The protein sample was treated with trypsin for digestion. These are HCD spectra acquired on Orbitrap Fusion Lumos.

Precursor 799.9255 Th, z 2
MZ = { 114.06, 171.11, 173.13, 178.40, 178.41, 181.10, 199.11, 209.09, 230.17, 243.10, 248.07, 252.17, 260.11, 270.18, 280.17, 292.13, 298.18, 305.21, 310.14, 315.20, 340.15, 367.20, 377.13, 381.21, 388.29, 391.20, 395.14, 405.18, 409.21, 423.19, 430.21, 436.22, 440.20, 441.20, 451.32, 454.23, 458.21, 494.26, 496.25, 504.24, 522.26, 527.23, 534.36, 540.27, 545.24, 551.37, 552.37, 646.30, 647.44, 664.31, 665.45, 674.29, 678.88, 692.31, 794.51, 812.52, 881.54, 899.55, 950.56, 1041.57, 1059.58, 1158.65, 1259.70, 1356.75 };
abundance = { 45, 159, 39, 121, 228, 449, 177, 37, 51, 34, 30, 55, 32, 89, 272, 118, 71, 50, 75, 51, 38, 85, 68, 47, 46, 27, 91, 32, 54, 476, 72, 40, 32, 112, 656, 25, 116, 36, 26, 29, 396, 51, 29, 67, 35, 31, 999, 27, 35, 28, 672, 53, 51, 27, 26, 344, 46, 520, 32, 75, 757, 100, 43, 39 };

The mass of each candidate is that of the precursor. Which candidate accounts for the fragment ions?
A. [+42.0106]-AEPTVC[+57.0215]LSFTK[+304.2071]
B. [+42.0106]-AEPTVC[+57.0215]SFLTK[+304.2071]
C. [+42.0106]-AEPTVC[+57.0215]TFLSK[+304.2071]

Candidate B, [+42.0106]-AEPTVC[+57.0215]SFLTK[+304.2071].

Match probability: 99%
Fragment annotation:
114.06: b1+
171.11: PT-CO internal
181.10: PT-H2O internal
199.11: PT internal
243.10: b2+
248.07: C[+57.0215]S internal
260.11: VC[+57.0215] internal
280.17: PTV-H2O internal
298.18: PTV internal
305.21: intact tag
340.15: b3+
377.13: C[+57.0215]SF-H2O internal
395.14: C[+57.0215]SF internal
423.19: b4-H2O+
441.20: b4+
451.32: y1+
458.21: PTVC[+57.0215] internal
522.26: b5-H2O+
534.36: y2-H2O+
540.27: b5+
545.24: PTVC[+57.0215]S internal
552.37: y2+
647.44: y3-H2O+
665.45: y3+
678.88: y9++
692.31: PTVC[+57.0215]SF internal
794.51: y4-H2O+
812.52: y4+
881.54: y5-H2O+
899.55: y5+
1041.57: y6-H2O+
1059.58: y6+
1158.65: y7+
1259.70: y8+
1356.75: y9+